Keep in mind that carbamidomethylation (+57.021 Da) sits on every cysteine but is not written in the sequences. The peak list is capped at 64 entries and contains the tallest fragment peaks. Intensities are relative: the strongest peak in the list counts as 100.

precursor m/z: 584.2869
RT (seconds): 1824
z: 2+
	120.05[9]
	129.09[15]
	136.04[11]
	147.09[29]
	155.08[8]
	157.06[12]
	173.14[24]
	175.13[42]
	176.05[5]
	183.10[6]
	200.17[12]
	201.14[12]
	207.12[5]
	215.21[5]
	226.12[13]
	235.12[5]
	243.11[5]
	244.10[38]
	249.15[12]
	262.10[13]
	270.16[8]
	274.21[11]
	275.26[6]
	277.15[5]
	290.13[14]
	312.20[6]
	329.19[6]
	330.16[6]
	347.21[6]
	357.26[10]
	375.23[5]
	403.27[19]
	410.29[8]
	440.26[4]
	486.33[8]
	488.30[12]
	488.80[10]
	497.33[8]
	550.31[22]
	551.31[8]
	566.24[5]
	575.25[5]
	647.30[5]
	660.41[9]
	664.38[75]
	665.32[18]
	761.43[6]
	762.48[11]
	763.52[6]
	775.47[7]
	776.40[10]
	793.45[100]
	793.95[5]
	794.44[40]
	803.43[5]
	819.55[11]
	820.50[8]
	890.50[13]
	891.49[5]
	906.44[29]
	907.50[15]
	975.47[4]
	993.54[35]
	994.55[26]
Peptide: SSSLENFLDR
Match probability: 99%
Monoisotopic mass: 1166.5568 Da; Precursor mass error: +2.1 ppm; Share of listed intensity explained: 62%; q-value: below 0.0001; Species: Nitrosopumilus maritimus; Order not fixed by the main ion series: D9-R10
Peak annotations:
y6	793.45
y5	664.38
y1 or b2	175.13
b3-18	244.10
y8	993.54
y7	906.44
a2	147.09
y8 M+1	994.55
y4	550.31
y3	403.27
y5 M+1	665.32
y7 M+1	907.50
y2	290.13
b3	262.10
b2-18	157.06
y6-17	776.40
b4-18	357.26
Imm-F	120.05
b5-18	486.33
y8^2	497.33
y4 M+1	551.31
y6-18	775.47
a4	347.21
parent-18^2	575.25
y5-17	647.30
b4	375.23

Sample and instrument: Sampled organism(s): Nitrosopumilus maritimus SCM1. Conditions of this sample: strain: SCM1; material: whole cells; medium: trace metal clean medium with 1 mM ammonia. The proteins had been digested by trypsin. Acquired on Orbitrap Fusion. MS2 resolution: low (0.5 m/z tolerance).